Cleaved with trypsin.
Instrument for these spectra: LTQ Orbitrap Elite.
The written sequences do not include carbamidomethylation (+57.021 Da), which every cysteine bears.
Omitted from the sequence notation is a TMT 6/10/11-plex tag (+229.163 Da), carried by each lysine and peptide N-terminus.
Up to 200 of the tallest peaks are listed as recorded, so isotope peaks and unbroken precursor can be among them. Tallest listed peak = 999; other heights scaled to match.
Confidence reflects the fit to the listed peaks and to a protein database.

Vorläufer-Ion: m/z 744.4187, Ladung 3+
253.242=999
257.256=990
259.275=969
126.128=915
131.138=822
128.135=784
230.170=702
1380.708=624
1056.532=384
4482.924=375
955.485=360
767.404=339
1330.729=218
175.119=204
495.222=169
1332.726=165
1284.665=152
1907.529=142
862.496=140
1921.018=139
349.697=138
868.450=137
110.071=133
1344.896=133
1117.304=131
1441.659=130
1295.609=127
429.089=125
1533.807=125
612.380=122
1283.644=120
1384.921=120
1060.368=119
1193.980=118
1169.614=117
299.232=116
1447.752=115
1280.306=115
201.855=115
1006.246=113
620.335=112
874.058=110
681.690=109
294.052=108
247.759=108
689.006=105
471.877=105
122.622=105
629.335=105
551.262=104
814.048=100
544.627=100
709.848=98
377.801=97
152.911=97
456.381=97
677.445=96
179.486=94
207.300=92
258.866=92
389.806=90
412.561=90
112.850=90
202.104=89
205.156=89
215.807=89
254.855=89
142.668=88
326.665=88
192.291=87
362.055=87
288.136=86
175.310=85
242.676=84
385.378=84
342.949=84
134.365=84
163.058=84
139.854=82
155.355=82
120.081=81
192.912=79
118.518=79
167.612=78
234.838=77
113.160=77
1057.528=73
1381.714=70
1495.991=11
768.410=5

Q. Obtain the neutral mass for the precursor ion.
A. 2230.234 Da, the result of (m/z minus 1.00728) times 3.

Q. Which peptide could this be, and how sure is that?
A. TKYPNLTSTFASVTSR [0.99]

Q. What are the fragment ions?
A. 120.081 (F immonium); 126.128 (tag reporter); 128.135 (tag reporter); 131.138 (tag reporter); 175.119 (y1); 230.170 (whole tag); 620.335 (y6); 767.404 (y7); 768.410 (y7 M+1); 868.450 (y8); 955.485 (y9); 1056.532 (y10); 1057.528 (y10 M+1); 1169.614 (y11); 1380.708 (y13); 1381.714 (y13 M+1)

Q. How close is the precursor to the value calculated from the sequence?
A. We calculate m/z 744.4194, so the error is -0.9 ppm.

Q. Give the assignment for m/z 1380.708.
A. m/z 1380.708: y13, the last 13 residues (PNLTSTFASVTSR), charge 1+.

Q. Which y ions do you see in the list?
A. y1, y6, y7, y8, y9, y10, y11 and y13.

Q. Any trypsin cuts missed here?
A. Yes, 1: after K2.